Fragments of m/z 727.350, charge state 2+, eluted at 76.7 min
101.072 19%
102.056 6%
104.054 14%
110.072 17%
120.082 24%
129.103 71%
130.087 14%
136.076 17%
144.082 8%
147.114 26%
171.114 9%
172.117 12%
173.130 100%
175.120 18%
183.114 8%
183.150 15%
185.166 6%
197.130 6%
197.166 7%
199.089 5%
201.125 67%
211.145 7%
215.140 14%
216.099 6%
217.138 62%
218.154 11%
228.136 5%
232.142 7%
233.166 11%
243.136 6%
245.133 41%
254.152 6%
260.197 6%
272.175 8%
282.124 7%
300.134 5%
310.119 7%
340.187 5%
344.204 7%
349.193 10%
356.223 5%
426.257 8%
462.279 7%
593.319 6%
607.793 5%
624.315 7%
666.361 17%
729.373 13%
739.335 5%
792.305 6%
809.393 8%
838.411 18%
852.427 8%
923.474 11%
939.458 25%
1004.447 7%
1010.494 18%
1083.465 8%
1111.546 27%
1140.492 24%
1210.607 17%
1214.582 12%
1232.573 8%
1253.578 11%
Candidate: TVLGGGC[Carbamidomethyl]SEMLMAK
Certainty: secure
Molecular formula: C59H104N16O20S3
Calculated monoisotopic mass: 1452.6775 Da
Share of listed intensity explained: 41%
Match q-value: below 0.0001
Source protein: CCT-beta (CCT2, Q59YC4)
Location: 400-413
Protein's organism: Candida albicans
Precursor neutral mass: 1452.685 Da
Fragment annotation: Imm-E = 102.056, Imm-M = 104.054, y1-H2O+ = 129.103, y1-NH3+ = 130.087, y1+ = 147.114, a2+ = 173.130, b2-H2O+ = 183.114, b2+ = 201.125, y2+ = 218.154, int LGG = 228.136, y3+ = 349.193, y4+ = 462.279, y5+ = 593.319, y7+ = 809.393, y10+ = 1083.465, y11+ = 1140.492, y12+ = 1253.578

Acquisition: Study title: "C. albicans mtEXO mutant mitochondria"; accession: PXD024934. Derived from Candida albicans. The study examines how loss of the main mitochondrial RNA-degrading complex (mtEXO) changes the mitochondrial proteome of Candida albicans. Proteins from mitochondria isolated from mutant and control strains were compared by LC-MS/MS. Recorded for this sample: material: isolated mitochondria; extract: FASP trypsin digest. Protease: trypsin. Instrument: LTQ Orbitrap Elite, HCD.